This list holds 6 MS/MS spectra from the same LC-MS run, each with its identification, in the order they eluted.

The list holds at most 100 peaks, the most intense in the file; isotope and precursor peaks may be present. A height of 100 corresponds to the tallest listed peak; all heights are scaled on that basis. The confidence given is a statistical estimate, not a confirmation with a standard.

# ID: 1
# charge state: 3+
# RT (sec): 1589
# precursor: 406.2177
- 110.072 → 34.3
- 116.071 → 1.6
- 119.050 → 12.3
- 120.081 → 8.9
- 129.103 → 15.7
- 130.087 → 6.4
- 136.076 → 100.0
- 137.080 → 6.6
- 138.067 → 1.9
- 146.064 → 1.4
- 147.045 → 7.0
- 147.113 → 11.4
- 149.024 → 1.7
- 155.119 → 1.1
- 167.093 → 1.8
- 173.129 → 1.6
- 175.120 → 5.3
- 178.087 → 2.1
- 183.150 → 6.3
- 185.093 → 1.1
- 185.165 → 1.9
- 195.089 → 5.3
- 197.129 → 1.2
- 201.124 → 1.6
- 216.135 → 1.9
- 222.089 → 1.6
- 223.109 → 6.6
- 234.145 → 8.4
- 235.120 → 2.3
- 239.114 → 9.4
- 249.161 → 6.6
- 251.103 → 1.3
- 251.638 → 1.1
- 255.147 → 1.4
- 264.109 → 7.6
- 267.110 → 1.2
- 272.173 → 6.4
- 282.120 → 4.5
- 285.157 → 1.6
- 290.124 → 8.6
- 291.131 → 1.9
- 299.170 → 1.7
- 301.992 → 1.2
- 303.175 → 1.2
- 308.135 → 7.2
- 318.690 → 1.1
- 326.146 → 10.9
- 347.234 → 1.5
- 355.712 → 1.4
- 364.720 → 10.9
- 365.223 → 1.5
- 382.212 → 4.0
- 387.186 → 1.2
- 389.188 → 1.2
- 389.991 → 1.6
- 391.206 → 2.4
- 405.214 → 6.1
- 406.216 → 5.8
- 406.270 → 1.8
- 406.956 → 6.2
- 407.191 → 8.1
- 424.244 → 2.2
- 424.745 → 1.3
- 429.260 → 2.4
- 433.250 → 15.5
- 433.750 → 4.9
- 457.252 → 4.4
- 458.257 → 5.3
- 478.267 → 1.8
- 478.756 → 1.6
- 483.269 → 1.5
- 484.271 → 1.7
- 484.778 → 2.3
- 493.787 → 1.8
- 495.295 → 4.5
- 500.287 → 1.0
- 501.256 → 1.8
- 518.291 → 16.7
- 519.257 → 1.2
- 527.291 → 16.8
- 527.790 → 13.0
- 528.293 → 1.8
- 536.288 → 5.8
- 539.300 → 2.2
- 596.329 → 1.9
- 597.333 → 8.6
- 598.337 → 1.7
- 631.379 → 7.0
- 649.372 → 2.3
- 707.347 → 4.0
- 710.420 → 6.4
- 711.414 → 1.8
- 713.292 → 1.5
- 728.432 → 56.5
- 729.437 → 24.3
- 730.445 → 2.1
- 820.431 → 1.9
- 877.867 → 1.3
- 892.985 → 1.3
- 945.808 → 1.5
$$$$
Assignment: YSTHPIGNLSK (very strong, 99%)
Mods: none | Formula: C54H85N15O17 | Taxon: Homo sapiens | Stretches of unproven order: G7-N8
Fragment assignments: 136.076 (Y immonium); 728.432 (y7); 110.072 (H immonium); 729.437 (y7 13C); 527.291 (y10 2+); 518.291 (y5); 129.103 (y1-H2O); 433.250 (y8 2+); 527.790 (y10 2+ 13C); 147.113 (y1); 364.720 (y7 2+); 326.146 (int. STH); 239.114 (int. TH); 234.145 (y2); 308.135 (int. STH-H2O); 631.379 (y6); 223.109 (a2); 137.080 (Y immonium 13C); 130.087 (y1-NH3); 710.420 (y7-H2O); 406.216 (p 3+); 433.750 (y8 2+ 13C); 495.295 (int. PIGNL); 382.212 (int. PIGN); 235.120 (int. HP); 424.244 (y8-H2O 2+); 730.445 (y7 13C2); 216.135 (y2-H2O); 528.293 (y10 2+ 13C2); 201.124 (int. LS); 285.157 (int. IGN); 173.129 (int. LS-CO); 347.234 (y3); 365.223 (y7 2+ 13C); 355.712 (y7-H2O 2+); 424.745 (y8-H2O 2+ 13C); 251.103 (b2); 500.287 (y5-H2O)

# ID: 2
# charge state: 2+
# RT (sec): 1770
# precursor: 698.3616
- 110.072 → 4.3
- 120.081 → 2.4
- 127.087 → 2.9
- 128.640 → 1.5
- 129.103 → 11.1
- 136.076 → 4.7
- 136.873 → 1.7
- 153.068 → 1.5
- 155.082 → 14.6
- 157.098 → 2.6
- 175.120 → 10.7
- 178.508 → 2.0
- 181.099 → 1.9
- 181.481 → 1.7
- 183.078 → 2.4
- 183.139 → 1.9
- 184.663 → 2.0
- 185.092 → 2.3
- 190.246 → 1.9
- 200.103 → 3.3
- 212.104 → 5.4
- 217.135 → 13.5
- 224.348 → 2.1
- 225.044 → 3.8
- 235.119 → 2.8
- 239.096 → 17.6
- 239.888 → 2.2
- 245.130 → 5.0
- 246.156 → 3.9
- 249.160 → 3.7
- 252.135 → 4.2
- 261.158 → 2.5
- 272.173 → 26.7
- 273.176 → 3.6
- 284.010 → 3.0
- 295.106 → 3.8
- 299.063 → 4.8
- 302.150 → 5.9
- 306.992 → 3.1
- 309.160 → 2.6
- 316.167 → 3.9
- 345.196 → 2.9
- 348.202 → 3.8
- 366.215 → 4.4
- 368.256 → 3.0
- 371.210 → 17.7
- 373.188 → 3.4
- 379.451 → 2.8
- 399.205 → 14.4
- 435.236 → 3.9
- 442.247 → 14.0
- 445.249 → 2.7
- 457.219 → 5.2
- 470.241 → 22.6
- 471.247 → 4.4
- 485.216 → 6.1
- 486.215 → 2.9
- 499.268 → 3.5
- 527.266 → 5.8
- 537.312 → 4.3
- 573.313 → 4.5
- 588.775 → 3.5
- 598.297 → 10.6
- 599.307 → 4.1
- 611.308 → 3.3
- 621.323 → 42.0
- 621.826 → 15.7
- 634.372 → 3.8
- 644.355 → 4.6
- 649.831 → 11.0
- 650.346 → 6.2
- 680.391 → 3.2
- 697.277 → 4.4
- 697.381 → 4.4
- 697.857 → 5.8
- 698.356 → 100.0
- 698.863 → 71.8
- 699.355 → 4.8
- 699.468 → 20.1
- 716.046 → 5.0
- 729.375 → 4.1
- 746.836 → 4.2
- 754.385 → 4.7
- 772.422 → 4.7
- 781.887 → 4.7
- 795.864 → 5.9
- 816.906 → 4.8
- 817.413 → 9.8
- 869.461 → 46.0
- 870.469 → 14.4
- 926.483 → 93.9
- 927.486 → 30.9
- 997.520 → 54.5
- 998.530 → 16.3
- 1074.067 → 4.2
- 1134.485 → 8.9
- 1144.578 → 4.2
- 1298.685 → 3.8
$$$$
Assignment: PGPFAGPQAQQAAR (very strong, 99%)
Mods: none | Formula: C61H94N20O18 | Taxon: Homo sapiens | Stretches of unproven order: P7-Q8, Q11-A12
Fragment assignments: 926.483 (y9); 997.520 (y10); 869.461 (y8); 621.323 (y12 2+); 927.486 (y9 13C); 470.241 (b5); 371.210 (a4); 998.530 (y10 13C); 621.826 (y12 2+ 13C); 155.082 (b2); 870.469 (y8 13C); 399.205 (b4); 442.247 (a5); 217.135 (int. PF-CO); 649.831 (y13 2+); 175.120 (y1); 598.297 (int. PFAGPQ); 302.150 (int. GPF); 527.266 (b6); 245.130 (int. PF); 644.355 (y6); 573.313 (y5); 471.247 (b5 13C); 252.135 (b3); 1144.578 (y11); 246.156 (y2); 435.236 (y8 2+); 316.167 (int. PFA); 1298.685 (y13); 499.268 (y10 2+); 373.188 (int. GPFA); 200.103 (int. QA); 127.087 (a2); 445.249 (y4); 120.081 (F immonium)

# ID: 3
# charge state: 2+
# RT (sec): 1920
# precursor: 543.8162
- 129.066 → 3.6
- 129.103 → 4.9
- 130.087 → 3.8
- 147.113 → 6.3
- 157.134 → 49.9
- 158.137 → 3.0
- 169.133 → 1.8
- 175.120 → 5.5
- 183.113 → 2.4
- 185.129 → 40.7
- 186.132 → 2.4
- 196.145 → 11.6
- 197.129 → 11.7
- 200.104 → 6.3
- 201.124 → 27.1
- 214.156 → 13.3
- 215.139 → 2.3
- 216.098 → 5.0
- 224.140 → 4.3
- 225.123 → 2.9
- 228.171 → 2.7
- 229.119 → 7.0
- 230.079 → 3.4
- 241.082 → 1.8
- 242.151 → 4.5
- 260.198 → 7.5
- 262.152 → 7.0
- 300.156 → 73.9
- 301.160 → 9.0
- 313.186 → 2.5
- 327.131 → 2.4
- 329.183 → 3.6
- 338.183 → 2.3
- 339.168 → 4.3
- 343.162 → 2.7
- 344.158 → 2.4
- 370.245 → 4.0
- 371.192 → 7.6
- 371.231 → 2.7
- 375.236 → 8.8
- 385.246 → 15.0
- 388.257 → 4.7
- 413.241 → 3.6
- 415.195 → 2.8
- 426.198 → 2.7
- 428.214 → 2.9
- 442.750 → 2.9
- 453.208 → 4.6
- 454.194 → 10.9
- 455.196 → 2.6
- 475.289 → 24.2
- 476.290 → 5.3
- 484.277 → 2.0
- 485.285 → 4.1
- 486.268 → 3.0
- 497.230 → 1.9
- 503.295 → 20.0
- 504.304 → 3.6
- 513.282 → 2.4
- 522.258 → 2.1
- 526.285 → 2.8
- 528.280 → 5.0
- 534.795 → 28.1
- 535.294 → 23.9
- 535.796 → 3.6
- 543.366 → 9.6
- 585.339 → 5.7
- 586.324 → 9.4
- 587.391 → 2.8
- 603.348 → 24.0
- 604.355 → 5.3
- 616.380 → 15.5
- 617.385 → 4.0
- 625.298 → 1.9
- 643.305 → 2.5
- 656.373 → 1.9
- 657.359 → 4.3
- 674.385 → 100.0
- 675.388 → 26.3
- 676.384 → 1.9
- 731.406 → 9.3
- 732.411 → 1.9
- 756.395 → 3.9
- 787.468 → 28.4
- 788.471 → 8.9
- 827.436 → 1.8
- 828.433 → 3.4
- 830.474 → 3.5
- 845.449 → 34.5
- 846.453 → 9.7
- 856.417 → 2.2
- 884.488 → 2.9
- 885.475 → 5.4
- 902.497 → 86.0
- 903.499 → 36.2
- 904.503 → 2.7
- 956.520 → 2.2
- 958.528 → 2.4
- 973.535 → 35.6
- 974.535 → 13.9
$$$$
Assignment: LADIAQSQLK (strong, 90%)
Mods: none | Formula: C47H83N13O16 | Taxon: Homo sapiens | Stretches of unproven order: none
Fragment assignments: 674.385 (y6); 902.497 (y8); 300.156 (b3); 157.134 (a2); 185.129 (b2); 903.499 (y8 13C); 973.535 (y9); 787.468 (y7); 201.124 (int. DI-CO); 675.388 (y6 13C); 475.289 (y4); 603.348 (y5); 385.246 (a4); 974.535 (y9 13C); 214.156 (int. QL-CO); 586.324 (y5-NH3); 301.160 (b3 13C); 788.471 (y7 13C); 371.192 (int. ADIA); 260.198 (y2); 229.119 (int. DI); 147.113 (y1); 200.104 (int. AQ); 585.339 (y5-H2O); 885.475 (y8-NH3); 476.290 (y4 13C); 604.355 (y5 13C); 216.098 (int. QS); 129.103 (y1-H2O); 388.257 (y3); 242.151 (int. QL); 657.359 (y6-NH3); 370.245 (y3-H2O); 130.087 (y1-NH3); 413.241 (b4); 329.183 (y6-NH3 2+); 158.137 (a2 13C); 884.488 (y8-H2O); 428.214 (int. DIAQ); 442.750 (y8-H2O 2+); 415.195 (int. AQSQ); 371.231 (y3-NH3); 904.503 (y8 13C2); 313.186 (int. IAQ); 186.132 (b2 13C); 344.158 (int. QSQ); 484.277 (b5); 656.373 (y6-H2O); 827.436 (b8)

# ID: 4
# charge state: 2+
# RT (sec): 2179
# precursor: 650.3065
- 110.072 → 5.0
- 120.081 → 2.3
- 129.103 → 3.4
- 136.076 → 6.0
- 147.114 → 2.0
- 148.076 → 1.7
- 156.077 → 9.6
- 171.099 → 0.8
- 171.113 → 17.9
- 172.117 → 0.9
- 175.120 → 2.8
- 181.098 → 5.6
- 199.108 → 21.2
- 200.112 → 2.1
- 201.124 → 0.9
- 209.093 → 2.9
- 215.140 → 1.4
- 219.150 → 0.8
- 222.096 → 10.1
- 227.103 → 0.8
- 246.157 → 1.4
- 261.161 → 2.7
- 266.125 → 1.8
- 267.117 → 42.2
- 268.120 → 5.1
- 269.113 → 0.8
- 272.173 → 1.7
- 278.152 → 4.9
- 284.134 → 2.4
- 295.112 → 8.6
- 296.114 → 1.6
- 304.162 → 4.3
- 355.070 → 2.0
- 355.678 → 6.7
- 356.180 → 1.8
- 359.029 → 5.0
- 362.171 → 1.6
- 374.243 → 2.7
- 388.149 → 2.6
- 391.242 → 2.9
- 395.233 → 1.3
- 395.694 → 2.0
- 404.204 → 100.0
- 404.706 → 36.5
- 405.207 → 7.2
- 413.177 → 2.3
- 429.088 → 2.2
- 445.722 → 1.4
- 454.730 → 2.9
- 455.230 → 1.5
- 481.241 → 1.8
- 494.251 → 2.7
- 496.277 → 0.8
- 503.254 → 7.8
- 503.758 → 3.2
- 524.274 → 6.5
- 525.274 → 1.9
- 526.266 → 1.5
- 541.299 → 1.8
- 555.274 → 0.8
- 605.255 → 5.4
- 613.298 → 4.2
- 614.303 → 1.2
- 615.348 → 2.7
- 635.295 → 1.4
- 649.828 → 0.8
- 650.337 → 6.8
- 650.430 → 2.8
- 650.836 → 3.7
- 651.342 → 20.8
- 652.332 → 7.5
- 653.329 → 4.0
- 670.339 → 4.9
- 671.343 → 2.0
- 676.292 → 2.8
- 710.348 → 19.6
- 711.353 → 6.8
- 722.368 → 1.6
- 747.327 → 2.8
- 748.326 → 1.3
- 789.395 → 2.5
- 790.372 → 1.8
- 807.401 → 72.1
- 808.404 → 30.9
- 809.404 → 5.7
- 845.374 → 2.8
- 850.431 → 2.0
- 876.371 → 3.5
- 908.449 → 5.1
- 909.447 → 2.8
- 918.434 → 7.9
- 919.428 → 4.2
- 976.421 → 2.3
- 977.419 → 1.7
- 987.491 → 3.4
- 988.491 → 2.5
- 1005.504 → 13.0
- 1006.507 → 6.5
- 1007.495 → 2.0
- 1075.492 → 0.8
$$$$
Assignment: M[Oxidation]FPTPPSLEQH (very strong, 99%)
Mods: oxidation on M1 | Formula: C58H86N14O18S | Taxon: Homo sapiens | Stretches of unproven order: M1-F2
Fragment assignments: 404.204 (y7 2+); 807.401 (y7); 267.117 (a2); 404.706 (y7 2+ 13C); 808.404 (y7 13C); 199.108 (int. PT); 710.348 (y6); 171.113 (int. PT-CO); 1005.504 (y9); 156.077 (y1); 295.112 (b2); 503.254 (y9 2+); 652.332 (int. PPSLEQ); 405.207 (y7 2+ 13C2); 711.353 (y6 13C); 355.678 (y6 2+); 1006.507 (y9 13C); 524.274 (int. PPSLE); 809.404 (y7 13C2); 181.098 (int. PT-H2O); 908.449 (y8); 268.120 (a2 13C); 110.072 (H immonium); 613.298 (y5); 653.329 (int. PPSLEQ 13C); 987.491 (y9-H2O); 503.758 (y9 2+ 13C); 454.730 (y8 2+); 909.447 (y8 13C); 494.251 (y9-H2O 2+); 789.395 (y7-H2O); 988.491 (y9-H2O 13C); 284.134 (y2); 120.081 (F immonium); 413.177 (y3); 200.112 (int. PT 13C); 395.694 (y7-NH3 2+); 525.274 (int. PPSLE 13C); 790.372 (y7-NH3); 356.180 (y6 2+ 13C); 266.125 (y2-H2O); 296.114 (b2 13C); 526.266 (y4); 455.230 (y8 2+ 13C); 445.722 (y8-H2O 2+); 614.303 (y5 13C); 172.117 (int. PT-CO 13C); 201.124 (int. SL); 555.274 (int. PSLEQ)

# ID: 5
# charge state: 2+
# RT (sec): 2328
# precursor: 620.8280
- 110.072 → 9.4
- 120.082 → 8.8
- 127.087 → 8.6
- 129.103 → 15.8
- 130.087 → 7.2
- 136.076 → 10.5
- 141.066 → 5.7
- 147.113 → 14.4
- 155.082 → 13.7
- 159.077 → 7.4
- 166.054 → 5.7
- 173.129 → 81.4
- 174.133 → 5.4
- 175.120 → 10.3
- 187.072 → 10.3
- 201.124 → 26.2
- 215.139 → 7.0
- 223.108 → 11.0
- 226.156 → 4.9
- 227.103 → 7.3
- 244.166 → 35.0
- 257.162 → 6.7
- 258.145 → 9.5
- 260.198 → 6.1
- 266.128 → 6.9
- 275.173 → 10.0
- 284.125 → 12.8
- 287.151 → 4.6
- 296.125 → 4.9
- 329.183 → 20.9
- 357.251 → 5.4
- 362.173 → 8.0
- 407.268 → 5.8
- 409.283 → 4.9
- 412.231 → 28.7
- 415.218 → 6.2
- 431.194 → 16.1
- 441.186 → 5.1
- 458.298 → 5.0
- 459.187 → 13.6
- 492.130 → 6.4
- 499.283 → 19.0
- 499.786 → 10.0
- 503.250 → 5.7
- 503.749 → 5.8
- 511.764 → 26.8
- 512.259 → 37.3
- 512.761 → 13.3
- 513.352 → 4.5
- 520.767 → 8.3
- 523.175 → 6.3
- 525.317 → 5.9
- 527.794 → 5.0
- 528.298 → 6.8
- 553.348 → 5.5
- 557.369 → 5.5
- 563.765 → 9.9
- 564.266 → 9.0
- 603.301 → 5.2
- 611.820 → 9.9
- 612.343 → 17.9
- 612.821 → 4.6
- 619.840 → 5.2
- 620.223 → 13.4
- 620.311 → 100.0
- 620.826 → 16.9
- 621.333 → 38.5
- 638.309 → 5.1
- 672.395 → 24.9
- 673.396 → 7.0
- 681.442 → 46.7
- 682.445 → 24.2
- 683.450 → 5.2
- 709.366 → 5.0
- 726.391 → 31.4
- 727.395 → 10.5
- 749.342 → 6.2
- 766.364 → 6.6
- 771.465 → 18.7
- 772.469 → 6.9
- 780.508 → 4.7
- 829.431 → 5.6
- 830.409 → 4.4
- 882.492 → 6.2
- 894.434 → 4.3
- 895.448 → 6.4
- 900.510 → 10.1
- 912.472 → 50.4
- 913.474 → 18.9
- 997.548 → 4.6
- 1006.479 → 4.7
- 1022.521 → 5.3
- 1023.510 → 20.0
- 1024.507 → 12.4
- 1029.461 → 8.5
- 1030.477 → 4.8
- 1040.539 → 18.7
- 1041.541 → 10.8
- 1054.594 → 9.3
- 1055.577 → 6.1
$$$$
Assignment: SIQWNSIHQK (very strong, 99%)
Mods: none | Formula: C55H85N17O16 | Taxon: Homo sapiens | Stretches of unproven order: S1-I2
Fragment assignments: 173.129 (a2); 912.472 (y7); 512.259 (y8-NH3 2+); 726.391 (y6); 412.231 (y3); 511.764 (y8-H2O 2+); 201.124 (b2); 329.183 (b3); 1023.510 (y8-NH3); 913.474 (y7 13C); 1040.539 (y8); 612.343 (y5); 620.826 (p 2+); 129.103 (y1-H2O); 147.113 (y1); 512.761 (y8-NH3 2+ 13C); 1024.507 (y8-NH3 13C); 1041.541 (y8 13C); 727.395 (y6 13C); 275.173 (y2); 611.820 (p-H2O 2+); 258.145 (y2-NH3); 110.072 (H immonium); 520.767 (y8 2+); 130.087 (y1-NH3); 266.128 (int. HQ); 257.162 (y2-H2O); 895.448 (y7-NH3); 525.317 (y4); 829.431 (b7); 174.133 (a2 13C); 1022.521 (y8-H2O); 709.366 (y6-NH3)

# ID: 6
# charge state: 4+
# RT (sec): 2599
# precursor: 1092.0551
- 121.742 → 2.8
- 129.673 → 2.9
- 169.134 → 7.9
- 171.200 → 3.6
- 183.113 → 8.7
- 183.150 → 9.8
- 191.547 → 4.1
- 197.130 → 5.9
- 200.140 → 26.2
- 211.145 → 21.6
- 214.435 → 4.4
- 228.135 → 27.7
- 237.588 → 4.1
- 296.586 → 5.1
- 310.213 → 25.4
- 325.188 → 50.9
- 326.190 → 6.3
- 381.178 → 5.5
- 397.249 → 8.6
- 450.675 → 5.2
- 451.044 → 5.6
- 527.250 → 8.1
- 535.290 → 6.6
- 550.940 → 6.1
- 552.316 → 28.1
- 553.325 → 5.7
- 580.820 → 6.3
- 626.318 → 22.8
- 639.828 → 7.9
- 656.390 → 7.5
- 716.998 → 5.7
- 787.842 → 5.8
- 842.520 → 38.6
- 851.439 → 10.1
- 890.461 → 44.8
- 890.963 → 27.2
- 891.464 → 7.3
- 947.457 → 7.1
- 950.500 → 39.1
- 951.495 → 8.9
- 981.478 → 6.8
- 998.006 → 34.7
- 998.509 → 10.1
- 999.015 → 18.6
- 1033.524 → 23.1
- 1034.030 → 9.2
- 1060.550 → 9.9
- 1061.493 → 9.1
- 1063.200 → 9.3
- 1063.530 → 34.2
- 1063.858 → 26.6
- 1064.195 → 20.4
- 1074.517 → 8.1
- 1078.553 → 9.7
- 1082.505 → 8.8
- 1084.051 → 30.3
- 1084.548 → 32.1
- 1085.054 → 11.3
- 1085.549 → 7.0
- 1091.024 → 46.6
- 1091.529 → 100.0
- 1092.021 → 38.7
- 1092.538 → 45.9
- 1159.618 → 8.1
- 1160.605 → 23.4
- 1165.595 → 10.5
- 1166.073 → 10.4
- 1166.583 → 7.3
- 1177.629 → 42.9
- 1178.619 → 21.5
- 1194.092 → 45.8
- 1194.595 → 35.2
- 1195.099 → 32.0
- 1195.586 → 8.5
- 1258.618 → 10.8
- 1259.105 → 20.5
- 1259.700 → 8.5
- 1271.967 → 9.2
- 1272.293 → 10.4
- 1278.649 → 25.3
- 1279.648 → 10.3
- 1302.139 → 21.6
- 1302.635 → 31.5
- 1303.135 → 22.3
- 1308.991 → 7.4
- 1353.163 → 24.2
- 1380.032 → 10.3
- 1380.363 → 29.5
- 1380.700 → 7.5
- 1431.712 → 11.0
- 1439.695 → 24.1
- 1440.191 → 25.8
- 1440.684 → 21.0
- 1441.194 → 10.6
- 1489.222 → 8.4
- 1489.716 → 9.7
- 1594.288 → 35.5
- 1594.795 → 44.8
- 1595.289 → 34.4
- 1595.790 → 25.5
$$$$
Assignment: QVPVQPEATQVPLVSSTSEGYTASQPLYQPSHATEQRPQK with an M+1 precursor (strong, 90%)
Mods: none | Formula: C190H299N53O65 | Taxon: Homo sapiens | Stretches of unproven order: Q1-V2, V4-Q5, P6-T9, P12-L13, S15-T17, S24-Q25, P26-Q29, P30-E35, Q36-K40
Fragment assignments: 325.188 (b3); 1194.092 (y21 2+); 890.461 (y15 2+); 1594.795 (y29 2+ 13C); 1177.629 (b11); 950.500 (b9); 1594.288 (y29 2+); 1194.595 (y21 2+ 13C); 998.006 (y17 2+); 1595.289 (y29 2+ 13C2); 1063.530 (y29 3+ 13C); 1084.548 (y19 2+ 13C); 1195.099 (y21 2+ 13C2); 1302.635 (y23 2+ 13C); 1084.051 (y19 2+); 552.316 (b5); 228.135 (b2); 890.963 (y15 2+ 13C); 1063.858 (y29 3+ 13C2); 200.140 (a2); 1440.191 (y26 2+ 13C); 1595.790 (y29 2+ 13C3); 310.213 (int. VPL); 1278.649 (y11); 1439.695 (y26 2+); 1160.605 (b11-NH3); 1033.524 (y18 2+); 626.318 (int. PEATQV); 1303.135 (y23 2+ 13C2); 211.145 (int. PL); 1302.139 (y23 2+); 1440.684 (y26 2+ 13C2); 1064.195 (y29 3+ 13C3); 999.015 (y17 2+ 13C2); 1085.054 (y19 2+ 13C2); 1258.618 (y22 2+); 1441.194 (y26 2+ 13C3); 1165.595 (y20 2+); 1279.648 (y11 13C); 998.509 (y17 2+ 13C); 1060.550 (b10-H2O); 183.150 (int. PL-CO); 1489.716 (y27 2+ 13C); 1078.553 (b10); 1063.200 (y29 3+); 1034.030 (y18 2+ 13C); 951.495 (b9 13C); 397.249 (int. PLVS); 1489.222 (y27 2+); 527.250 (int. PEATQ); 1159.618 (b11-H2O); 639.828 (y11 2+); 169.134 (int. VP-CO); 656.390 (y5); 891.464 (y15 2+ 13C2); 1085.549 (y19 2+ 13C3); 535.290 (b5-NH3); 326.190 (b3 13C); 197.130 (int. VP); 553.325 (b5 13C)

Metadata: Organism(s): Homo sapiens. The fragmentation method was HCD.